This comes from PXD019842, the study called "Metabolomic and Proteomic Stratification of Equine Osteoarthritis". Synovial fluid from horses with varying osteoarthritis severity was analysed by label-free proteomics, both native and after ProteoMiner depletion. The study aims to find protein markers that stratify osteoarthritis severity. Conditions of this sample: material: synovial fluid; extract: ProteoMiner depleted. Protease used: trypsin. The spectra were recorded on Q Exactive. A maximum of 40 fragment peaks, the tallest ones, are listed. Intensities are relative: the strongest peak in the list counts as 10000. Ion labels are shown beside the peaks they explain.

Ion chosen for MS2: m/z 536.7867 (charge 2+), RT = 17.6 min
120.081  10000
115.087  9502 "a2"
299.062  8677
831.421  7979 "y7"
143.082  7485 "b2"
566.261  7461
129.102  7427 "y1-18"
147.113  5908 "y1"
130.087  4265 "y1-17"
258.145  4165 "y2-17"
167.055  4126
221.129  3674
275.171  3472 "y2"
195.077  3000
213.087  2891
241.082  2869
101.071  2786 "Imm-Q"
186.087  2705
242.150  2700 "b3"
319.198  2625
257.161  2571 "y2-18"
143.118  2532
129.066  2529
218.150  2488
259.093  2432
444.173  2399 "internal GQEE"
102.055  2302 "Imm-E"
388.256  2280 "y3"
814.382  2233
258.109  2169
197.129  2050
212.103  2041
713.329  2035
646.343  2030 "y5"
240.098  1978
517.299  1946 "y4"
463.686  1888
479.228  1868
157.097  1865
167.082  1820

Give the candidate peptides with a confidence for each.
{"AAVGQEEIQK": 0.99}

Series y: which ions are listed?
y1, y2, y3, y4, y5 and y7.

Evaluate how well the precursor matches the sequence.
The error is +2.6 ppm relative to the theoretical m/z of 536.7853.

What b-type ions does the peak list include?
b2 and b3.